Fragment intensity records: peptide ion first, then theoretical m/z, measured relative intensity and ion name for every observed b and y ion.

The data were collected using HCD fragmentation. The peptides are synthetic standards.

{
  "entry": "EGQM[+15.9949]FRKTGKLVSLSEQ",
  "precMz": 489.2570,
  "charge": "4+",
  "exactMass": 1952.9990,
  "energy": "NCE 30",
  "mzs": [147.076,187.071,315.130,531.295,560.303,590.301,603.317,608.993,646.843,696.377,739.893,775.420,796.435,839.951],
  "intensities": [100,3,5,3,10,6,21,3,6,10,18,8,18,19],
  "ann": ["y1","b2","b3","y10^2","b15^3","b10^2","b16^3","y16^3","b11^2","b12^2","b13^2","y7","b14^2","b15^2"]
}

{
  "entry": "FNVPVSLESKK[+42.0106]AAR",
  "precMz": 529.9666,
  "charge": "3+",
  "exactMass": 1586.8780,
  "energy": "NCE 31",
  "mzs": [175.119,262.119,351.716,361.187,416.238,472.780,487.299,516.296,565.830,614.356,615.394,663.891,702.426,720.912,831.468,944.552,1031.584,1130.653,1227.706],
  "intensities": [1,45,1,5,1,1,5,25,14,100,3,16,10,2,10,5,19,3,3],
  "ann": ["y1","b2","y6^2","b3","y7^2","y8^2","y4","y9^2","y10^2","y11^2","y5","y12^2","y6","y13^2","y7","y8","y9","y10","y11"]
}

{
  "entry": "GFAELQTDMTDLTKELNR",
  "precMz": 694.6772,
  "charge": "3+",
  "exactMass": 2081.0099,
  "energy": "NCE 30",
  "mzs": [175.119,205.097,276.134,402.246,405.177,518.261,531.289,545.299,610.819,659.383,668.332,718.856,760.431,782.885,839.427,873.515,903.949,939.467,988.542,1089.590,1220.630,1335.657,1436.705],
  "intensities": [3,47,29,4,17,3,10,7,15,2,24,100,12,87,100,10,56,76,13,12,7,10,10],
  "ann": ["y1","b2","b3","y3","b4","b5","y4","y9^2","y10^2","y5","y11^2","y12^2","y6","y13^2","y14^2","y7","y15^2","y16^2","y8","y9","y10","y11","y12"]
}

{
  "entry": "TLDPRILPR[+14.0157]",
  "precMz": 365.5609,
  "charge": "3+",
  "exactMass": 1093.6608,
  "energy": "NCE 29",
  "mzs": [189.135,215.139,286.187,330.166,334.732,383.258,399.271,497.314,512.355],
  "intensities": [1,3,1,1,1,100,1,1,3],
  "ann": ["y1","b2","y2","b3","y5^2","y6^2","y3","y8^2","y4"]
}

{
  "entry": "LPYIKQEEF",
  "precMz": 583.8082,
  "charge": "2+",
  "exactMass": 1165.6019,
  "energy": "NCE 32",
  "mzs": [166.086,211.144,295.129,374.207,478.740,487.292,501.269,527.266,552.230,615.386,680.325,743.445,793.409,872.488,956.472,1001.530,1053.525],
  "intensities": [42,23,3,29,2,8,5,100,6,3,42,3,39,7,46,7,24],
  "ann": ["y1","b2","y2","b3","y7^2","b4","b8^2","y8^2","y4","b5","y5","b6","y6","b7","y7","b8","y8"]
}

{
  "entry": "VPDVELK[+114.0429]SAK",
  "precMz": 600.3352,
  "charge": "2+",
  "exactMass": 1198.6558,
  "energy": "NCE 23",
  "mzs": [147.113,197.128,218.150,305.182,312.155,411.224,502.275,540.266,547.320,550.801,653.350,660.404,789.446,888.515,895.488,1003.542,1053.557,1100.595],
  "intensities": [2,5,1,3,5,4,4,2,4,100,1,5,9,5,2,15,2,5],
  "ann": ["y1","b2","y2","y3","b3","b4","y8^2","b5","y4","y9^2","b6","y5","y6","y7","b7","y8","b9","y9"]
}

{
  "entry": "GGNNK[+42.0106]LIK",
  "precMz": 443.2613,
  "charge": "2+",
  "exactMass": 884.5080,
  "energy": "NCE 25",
  "mzs": [115.050,147.113,229.093,260.197,329.218,343.136,373.281,386.240,414.751,513.242,543.386,626.326,657.429,739.410,771.472],
  "intensities": [15,100,9,44,1,6,21,26,11,9,23,11,36,15,24],
  "ann": ["b2","y1","b3","y2","y5^2","b4","y3","y6^2","y7^2","b5","y4","b6","y5","b7","y6"]
}

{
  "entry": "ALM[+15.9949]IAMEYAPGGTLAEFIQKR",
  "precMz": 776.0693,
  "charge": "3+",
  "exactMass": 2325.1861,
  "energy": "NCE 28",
  "mzs": [175.119,185.128,303.214,332.164,431.272,445.248,446.256,502.798,516.285,544.357,581.833,610.343,647.326,658.870,691.425,694.388,775.920,820.468,840.441,891.505,905.961,939.431,941.480,998.022,1004.589,1010.469,1071.540,1105.636,1162.658,1219.679,1316.732,1387.769,1550.833],
  "intensities": [5,8,1,57,3,14,4,1,18,2,2,2,6,100,6,36,44,6,35,8,64,3,61,32,4,2,7,2,3,4,40,5,1],
  "ann": ["y1","b2","y2","b3","y3","b4","y7^2","y8^2","b5","y4","y10^2","y11^2","b6","y12^2","y5","y13^2","y14^2","y6","y15^2","y7","y16^2","b8","y17^2","y18^2","y8","b9","y19^2","y9","y10","y11","y12","y13","y14"]
}